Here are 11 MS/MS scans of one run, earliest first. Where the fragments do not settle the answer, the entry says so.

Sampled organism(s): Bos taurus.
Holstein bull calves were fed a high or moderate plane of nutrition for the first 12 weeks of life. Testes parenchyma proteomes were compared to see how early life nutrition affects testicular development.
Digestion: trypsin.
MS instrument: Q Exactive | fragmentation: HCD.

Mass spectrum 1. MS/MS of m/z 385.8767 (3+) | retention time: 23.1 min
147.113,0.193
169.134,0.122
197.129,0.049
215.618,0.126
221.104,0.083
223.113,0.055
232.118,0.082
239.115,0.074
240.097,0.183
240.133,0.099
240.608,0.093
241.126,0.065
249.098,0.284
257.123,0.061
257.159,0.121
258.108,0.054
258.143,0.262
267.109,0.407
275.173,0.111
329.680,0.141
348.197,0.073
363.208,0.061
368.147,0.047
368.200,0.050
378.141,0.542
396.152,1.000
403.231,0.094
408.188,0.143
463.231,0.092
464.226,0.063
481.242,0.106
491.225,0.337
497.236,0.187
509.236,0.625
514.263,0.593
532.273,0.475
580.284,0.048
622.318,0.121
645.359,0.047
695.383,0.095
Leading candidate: unidentified

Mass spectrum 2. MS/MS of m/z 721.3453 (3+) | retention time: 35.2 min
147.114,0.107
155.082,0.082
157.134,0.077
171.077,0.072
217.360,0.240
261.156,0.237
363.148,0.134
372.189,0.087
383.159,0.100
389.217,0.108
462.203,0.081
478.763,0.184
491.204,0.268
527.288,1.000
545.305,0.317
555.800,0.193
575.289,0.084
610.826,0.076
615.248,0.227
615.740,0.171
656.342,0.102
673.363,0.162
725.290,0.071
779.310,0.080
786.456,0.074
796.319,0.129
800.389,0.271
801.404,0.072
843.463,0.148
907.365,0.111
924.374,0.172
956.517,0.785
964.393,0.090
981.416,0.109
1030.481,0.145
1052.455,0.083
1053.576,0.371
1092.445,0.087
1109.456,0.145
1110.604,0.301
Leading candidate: GAP(ox)GPDGNNGAQGPP(ox)GLQGVQGGK (about even, 60%)
Fragment matches:
m/z 147.11: y1
m/z 155.08: int. GP
m/z 171.08: int. P(ox)G
m/z 261.16: y3
m/z 372.19: y4-NH3
m/z 383.16: int. P(ox)GPD
m/z 389.22: y4
m/z 478.76: y10(2+)
m/z 527.29: y11(2+)
m/z 545.31: y6
m/z 555.80: y12(2+)
m/z 656.34: y7-NH3
m/z 673.36: y7
m/z 779.31: b9-NH3
m/z 786.46: y8
m/z 796.32: b9
m/z 843.46: y9
m/z 907.37: b11-NH3
m/z 924.37: b11
m/z 956.52: y10
m/z 1052.46: b12
m/z 1053.58: y11
m/z 1092.45: b13-NH3
m/z 1109.46: b13
m/z 1110.60: y12

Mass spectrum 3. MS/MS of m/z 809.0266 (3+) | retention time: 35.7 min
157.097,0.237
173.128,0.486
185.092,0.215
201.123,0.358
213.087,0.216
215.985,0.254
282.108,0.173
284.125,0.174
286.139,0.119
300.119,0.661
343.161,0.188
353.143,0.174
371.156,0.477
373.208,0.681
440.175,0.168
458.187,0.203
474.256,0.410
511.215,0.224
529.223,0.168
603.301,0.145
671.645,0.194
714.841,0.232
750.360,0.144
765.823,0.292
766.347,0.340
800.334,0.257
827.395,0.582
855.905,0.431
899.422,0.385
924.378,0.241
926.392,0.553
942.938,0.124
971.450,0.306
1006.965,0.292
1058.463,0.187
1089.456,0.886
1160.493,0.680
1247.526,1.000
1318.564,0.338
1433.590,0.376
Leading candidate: KVEEEQEADVEDVSEEESESK via the M+1 peak (about even, 60%)
Fragment matches:
m/z 924.38: y8
m/z 926.39: b8-NH3
m/z 1058.46: b9

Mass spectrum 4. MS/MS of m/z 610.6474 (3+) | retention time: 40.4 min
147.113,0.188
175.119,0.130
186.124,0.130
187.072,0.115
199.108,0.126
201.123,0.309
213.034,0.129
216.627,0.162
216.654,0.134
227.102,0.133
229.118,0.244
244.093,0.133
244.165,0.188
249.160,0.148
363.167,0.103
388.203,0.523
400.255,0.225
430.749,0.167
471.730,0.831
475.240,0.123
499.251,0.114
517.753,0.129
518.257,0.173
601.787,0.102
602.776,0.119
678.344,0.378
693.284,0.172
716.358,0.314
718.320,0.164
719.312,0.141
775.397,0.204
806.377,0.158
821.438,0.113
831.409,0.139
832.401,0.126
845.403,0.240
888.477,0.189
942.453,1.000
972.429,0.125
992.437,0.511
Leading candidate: YLK(cam)SEPIPESNDGPVK (less likely, 35%)
Fragment matches:
m/z 147.11: y1
m/z 199.11: int. EP-CO
m/z 227.10: int. EP
m/z 249.16: a2
m/z 388.20: b6(2+)
m/z 400.26: y4
m/z 471.73: y9(2+)
m/z 499.25: int. K(cam)SEP
m/z 678.34: b5
m/z 716.36: y7
m/z 775.40: b6
m/z 845.40: y8
m/z 888.48: b7
m/z 942.45: y9

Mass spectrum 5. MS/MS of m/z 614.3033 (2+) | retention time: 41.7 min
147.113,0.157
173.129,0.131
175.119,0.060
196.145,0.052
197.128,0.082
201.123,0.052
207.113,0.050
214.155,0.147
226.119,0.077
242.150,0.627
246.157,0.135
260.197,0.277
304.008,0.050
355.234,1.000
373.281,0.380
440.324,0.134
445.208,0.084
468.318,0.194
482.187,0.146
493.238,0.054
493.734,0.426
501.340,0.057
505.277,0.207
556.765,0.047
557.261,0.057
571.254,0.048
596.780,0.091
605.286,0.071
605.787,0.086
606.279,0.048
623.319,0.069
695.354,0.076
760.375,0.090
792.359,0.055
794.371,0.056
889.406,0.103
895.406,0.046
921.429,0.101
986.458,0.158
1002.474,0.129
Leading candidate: PQNQHTFEAR (about even, 60%)
Fragment matches:
m/z 175.12: y1
m/z 226.12: b2
m/z 246.16: y2
m/z 556.77: y9-H2O(2+)
m/z 557.26: y9-NH3(2+)
m/z 605.29: b5
m/z 605.79: p-NH3(2+)
m/z 623.32: y5
m/z 760.38: y6
m/z 1002.47: y8

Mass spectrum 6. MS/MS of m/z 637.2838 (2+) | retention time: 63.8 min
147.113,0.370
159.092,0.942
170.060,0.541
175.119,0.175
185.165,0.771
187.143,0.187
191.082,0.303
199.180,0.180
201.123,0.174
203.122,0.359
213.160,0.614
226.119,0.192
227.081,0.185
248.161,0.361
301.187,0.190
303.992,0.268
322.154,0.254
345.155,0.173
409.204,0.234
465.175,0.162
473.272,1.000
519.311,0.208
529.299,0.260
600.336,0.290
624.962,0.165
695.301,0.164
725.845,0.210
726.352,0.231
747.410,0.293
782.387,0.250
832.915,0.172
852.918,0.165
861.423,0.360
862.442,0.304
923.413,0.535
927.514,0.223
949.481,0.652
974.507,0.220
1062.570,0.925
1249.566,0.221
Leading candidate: YWDIMNSSEK via the M+1 peak (more likely than not, 65%)
Fragment matches:
m/z 147.11: y1
m/z 159.09: W immonium
m/z 322.15: a2
m/z 465.18: b3
m/z 695.30: y6
m/z 923.41: y8

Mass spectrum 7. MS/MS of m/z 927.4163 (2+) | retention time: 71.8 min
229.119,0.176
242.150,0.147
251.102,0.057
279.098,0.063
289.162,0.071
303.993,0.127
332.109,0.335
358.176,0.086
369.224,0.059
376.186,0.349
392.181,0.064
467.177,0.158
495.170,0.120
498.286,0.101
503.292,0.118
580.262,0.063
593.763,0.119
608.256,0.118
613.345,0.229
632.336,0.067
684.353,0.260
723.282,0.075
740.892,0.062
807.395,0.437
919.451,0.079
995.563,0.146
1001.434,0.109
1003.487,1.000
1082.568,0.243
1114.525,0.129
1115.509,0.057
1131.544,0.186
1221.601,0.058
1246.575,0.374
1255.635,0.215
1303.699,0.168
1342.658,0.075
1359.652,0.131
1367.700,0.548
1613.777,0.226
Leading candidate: none found

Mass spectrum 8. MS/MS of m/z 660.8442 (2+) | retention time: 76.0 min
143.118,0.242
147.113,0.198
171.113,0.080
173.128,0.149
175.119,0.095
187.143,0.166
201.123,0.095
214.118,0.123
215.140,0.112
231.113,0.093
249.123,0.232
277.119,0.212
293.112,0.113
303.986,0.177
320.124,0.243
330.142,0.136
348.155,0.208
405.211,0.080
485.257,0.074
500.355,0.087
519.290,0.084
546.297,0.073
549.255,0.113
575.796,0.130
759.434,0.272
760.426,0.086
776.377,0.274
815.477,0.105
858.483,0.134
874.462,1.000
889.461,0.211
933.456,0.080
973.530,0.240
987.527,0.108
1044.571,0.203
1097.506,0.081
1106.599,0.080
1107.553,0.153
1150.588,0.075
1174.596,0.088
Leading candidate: EFAVN(deam)GSDLLVR (almost certain, 98%)
PTMs: deamidation on N5
Intensity explained: 48%
Fragment matches:
m/z 143.12: int. AV-CO
m/z 171.11: int. AV
m/z 175.12: y1
m/z 249.12: a2
m/z 277.12: b2
m/z 330.14: b3-H2O
m/z 348.16: b3
m/z 500.36: y4
m/z 759.43: y7
m/z 874.46: y8
m/z 973.53: y9
m/z 1044.57: y10
m/z 1174.60: y11-NH3

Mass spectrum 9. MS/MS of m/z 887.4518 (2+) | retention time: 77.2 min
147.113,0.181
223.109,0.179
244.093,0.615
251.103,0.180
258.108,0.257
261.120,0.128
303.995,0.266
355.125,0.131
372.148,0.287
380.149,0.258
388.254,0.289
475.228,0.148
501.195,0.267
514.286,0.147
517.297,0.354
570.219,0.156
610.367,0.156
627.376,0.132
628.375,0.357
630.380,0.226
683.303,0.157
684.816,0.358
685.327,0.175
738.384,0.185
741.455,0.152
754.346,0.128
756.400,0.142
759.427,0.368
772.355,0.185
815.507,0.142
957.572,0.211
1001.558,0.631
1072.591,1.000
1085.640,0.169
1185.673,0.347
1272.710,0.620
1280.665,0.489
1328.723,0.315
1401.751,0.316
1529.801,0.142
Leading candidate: DQQESLALEELELQK via the M+1 peak (almost certain, 99%)
PTMs: none
Intensity explained: 62%
Protein: Golgin A4 (GOLGA4, A0A3Q1N365)
Fragment matches:
m/z 147.11: y1
m/z 244.09: b2
m/z 258.11: int. QE
m/z 355.13: b3-NH3
m/z 372.15: b3
m/z 388.25: y3
m/z 501.20: b4
m/z 517.30: y4
m/z 570.22: b5-H2O
m/z 630.38: y5
m/z 683.30: b6-H2O
m/z 754.35: b7-H2O
m/z 756.40: y13-H2O(2+)
m/z 759.43: y6
m/z 772.36: b7
m/z 1001.56: y8
m/z 1072.59: y9
m/z 1185.67: y10
m/z 1272.71: y11
m/z 1401.75: y12
m/z 1529.80: y13

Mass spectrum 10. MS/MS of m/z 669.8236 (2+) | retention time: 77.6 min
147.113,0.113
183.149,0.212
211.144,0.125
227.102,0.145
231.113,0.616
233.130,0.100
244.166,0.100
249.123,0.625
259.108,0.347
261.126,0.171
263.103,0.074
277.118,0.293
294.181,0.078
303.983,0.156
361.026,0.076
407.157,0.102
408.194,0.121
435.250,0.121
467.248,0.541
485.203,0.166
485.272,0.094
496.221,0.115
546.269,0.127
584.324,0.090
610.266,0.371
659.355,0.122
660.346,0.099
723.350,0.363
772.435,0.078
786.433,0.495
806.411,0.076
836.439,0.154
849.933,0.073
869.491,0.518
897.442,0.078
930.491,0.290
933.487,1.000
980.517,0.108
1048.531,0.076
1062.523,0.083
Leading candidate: EFEPLLNW(ox)M(ox)K (highly likely, 90%)
PTMs: oxidation on W8 and oxidation on M9
Intensity explained: 65%
Protein: Endoplasmin (HSP90B1, Q95M18)
Fragment matches:
m/z 147.11: y1
m/z 183.15: int. PL-CO
m/z 211.14: int. PL
m/z 227.10: int. EP
m/z 249.12: a2
m/z 259.11: b2-H2O
m/z 277.12: b2
m/z 435.25: y7-CH4SO(2+)
m/z 467.25: y7(2+)
m/z 485.20: b4-H2O
m/z 496.22: y3
m/z 546.27: y4-CH4SO
m/z 610.27: y4
m/z 659.36: y5-CH4SO
m/z 723.35: y5
m/z 772.44: y6-CH4SO
m/z 836.44: y6
m/z 869.49: y7-CH4SO
m/z 933.49: y7
m/z 1062.52: y8

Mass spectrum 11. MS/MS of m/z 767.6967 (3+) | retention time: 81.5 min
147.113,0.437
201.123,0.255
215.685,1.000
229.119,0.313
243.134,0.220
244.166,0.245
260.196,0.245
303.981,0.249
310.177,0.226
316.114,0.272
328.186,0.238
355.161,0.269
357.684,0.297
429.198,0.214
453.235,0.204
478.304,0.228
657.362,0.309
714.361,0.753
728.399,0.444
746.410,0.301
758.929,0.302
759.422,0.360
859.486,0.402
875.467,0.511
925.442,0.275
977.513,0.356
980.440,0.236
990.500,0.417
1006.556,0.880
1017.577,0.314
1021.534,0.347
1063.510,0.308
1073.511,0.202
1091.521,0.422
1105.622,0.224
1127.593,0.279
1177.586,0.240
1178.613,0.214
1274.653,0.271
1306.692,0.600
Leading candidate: ELLDLGEPEQSN(deam)GGFPC(cam)AAAPK (about even, 55%)
Fragment matches:
m/z 147.11: y1
m/z 243.13: b2
m/z 244.17: y2
m/z 357.68: y7(2+)
m/z 453.24: b4-H2O
m/z 714.36: y7